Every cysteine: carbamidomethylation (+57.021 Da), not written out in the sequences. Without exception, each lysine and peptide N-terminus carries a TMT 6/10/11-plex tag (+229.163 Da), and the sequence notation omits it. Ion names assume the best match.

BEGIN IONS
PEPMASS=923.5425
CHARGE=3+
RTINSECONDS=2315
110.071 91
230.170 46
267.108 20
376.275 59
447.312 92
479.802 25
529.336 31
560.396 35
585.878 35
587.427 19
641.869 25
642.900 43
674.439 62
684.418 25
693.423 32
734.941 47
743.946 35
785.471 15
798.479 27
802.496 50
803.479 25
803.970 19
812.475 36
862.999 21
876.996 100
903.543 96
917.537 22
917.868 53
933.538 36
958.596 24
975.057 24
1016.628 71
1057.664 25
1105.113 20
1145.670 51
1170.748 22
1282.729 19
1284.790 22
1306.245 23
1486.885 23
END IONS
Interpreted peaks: no ion series assigned
Best match: no reliable match
Observed mass: 2767.606 Da

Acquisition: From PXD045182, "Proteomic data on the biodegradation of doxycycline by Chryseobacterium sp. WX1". The sample comes from Chryseobacterium sp. P567. Sample conditions: strain: WX1; material: cells; time: 24 h; medium: doxycycline degradation medium. The digesting enzyme was trypsin. Instrument: Orbitrap Exploris 480 (fragmentation by HCD).